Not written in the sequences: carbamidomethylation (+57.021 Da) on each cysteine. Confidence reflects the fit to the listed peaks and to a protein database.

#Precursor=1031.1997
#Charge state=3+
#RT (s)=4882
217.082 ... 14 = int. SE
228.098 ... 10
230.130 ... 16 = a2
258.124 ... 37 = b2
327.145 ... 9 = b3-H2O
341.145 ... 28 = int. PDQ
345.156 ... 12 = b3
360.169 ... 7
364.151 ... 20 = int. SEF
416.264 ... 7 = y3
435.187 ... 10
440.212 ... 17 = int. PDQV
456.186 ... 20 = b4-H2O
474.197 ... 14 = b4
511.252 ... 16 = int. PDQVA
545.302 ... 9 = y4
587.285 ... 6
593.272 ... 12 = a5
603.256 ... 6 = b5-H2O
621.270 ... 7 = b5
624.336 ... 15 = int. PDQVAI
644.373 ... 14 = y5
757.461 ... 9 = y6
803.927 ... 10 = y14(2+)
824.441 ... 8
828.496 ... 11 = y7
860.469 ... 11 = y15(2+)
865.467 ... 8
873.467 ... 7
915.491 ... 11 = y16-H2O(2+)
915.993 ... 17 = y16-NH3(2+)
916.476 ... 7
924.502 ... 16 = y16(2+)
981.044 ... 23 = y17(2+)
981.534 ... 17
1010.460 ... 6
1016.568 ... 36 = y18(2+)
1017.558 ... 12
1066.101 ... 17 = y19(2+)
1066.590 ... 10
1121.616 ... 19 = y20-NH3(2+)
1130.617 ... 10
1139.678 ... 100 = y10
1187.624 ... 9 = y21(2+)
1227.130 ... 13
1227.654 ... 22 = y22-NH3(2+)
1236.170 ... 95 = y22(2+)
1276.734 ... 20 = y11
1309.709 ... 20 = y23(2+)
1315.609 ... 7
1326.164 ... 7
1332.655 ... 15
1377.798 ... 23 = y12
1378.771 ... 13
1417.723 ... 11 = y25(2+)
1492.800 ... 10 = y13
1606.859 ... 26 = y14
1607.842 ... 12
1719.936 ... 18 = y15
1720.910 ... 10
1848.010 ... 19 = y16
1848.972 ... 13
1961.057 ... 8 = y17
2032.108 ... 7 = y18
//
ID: AWSEFPDQVAIQLNDTHPTLAIVELQR
Assignment confidence: almost certain, 99%
Mods: none
Elemental formula: C139H215N37O43
Monoisotopic mass: 3090.5774 Da
Precursor mass error: -0.1 ppm
Bond coverage: 20 of 26
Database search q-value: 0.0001
Source protein: Alpha-1,4 glucan phosphorylase (ASPBRDRAFT_671154, A0A1L9UPZ3)
Location: 370-396
Taxon: Aspergillus brasiliensis
Order not shown by the fragments: A1-W2, D7-Q8, P18-L20, L25-R27

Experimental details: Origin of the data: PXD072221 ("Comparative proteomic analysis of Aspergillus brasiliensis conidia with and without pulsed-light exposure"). The material is from Aspergillus brasiliensis CBS 101740. Sample details: strain: CBS 101740; material: conidia; treatment: untreated control; dose: 0 J/cm2. The digesting enzyme was trypsin. Spectra were acquired on Q Exactive HF.